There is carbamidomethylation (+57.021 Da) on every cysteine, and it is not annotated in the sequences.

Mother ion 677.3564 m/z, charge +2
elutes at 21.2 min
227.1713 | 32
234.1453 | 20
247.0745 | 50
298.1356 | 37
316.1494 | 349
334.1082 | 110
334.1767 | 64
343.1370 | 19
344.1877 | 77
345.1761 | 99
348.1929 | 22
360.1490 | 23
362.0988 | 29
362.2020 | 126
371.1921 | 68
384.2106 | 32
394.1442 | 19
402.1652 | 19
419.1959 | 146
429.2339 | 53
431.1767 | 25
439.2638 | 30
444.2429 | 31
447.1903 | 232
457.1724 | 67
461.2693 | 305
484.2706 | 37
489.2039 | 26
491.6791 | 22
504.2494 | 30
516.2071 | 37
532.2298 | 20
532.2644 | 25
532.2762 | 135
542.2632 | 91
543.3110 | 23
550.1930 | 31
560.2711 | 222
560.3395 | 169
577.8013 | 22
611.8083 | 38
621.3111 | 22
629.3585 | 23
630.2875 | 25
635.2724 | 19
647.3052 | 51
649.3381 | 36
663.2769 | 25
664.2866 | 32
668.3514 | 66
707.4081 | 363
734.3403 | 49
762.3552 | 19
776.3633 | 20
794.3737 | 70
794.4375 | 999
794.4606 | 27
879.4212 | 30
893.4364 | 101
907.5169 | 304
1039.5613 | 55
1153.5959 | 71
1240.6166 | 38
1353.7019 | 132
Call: LSDMLSFVVQSK [0.99]
Precursor mass error: -2.0 ppm | Matched intensity: 82% | Bond coverage: 10 of 11 | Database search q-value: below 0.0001 | Measured neutral mass: 1352.698 Da | Order taken from the database: S11-K12
Peaks accounted for: y2 = 234.1453, int. DM = 247.0745, b3-H2O = 298.1356, b3 = 316.1494, int. SDM = 334.1082, int. SFV = 334.1767, y3-H2O = 344.1877, y3-NH3 = 345.1761, int. LSF = 348.1929, y3 = 362.2020, a4 = 419.1959, y4-NH3 = 444.2429, b4 = 447.1903, y4 = 461.2693, a5 = 532.2762, b5-H2O = 542.2632, y5-NH3 = 543.3110, b5 = 560.2711, y5 = 560.3395, y11-H2O++ = 611.8083, b6 = 647.3052, p-H2O++ = 668.3514, y6 = 707.4081, b7-H2O = 776.3633, b7 = 794.3737, y7 = 794.4375, b8 = 893.4364, y8 = 907.5169, y10 = 1153.5959, y11 = 1240.6166, p = 1353.7019

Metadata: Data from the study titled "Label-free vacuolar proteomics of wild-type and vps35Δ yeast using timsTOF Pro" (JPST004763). organism=Saccharomyces cerevisiae. Protease: trypsin. These spectra were measured on timsTOF Pro.